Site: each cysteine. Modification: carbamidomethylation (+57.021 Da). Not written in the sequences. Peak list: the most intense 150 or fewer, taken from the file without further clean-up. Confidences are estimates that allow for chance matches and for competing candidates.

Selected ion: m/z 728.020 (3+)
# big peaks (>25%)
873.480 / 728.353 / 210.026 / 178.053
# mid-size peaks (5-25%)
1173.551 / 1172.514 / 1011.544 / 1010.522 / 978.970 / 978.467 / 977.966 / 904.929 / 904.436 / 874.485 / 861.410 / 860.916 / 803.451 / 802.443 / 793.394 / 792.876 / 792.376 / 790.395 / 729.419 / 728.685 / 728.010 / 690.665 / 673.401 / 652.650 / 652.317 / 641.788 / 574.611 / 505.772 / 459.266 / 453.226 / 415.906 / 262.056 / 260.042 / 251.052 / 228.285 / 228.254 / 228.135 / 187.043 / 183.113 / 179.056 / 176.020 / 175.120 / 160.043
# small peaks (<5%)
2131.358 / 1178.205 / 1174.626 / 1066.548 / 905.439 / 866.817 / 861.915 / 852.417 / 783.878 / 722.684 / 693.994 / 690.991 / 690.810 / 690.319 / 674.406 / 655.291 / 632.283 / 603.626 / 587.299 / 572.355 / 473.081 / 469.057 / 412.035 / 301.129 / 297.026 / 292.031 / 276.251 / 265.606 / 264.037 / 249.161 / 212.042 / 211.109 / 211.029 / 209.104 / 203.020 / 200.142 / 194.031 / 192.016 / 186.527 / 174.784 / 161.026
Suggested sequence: LNFSHGSHEYHAETIANVR - 0.99
Modified residues: none
Formula: C95H140N30O30
Theoretical neutral mass: 2181.0352 Da
Matched intensity: 31%
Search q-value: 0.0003
Protein match: Pyruvate kinase (LOC112454404, A0A6J1PQE2)
Neutral mass: 2181.038 Da
Peak assignments:
y1 175.120
y4 459.266
y5 572.355
y6 673.401
y7 802.443
y8 873.480
y9²⁺ 505.772
y10²⁺ 587.299
y14²⁺ 792.376
y15²⁺ 860.916
y16²⁺ 904.436
y17²⁺ 977.966
b2 228.135
b10 1172.514
b11²⁺ 655.291
b12²⁺ 690.810
y14-NH3²⁺ 783.878
b2-NH3 211.109
a2 200.142
y6+i 674.406
y14²⁺+i 792.876
y7+i 803.451
y8+i 874.485
y17²⁺+i 978.467
y17²⁺+2i 978.970

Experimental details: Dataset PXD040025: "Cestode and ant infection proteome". Species: Temnothorax nylanderi. Protease used: trypsin. Fragmentation by HCD; spectra measured on Q Exactive HF.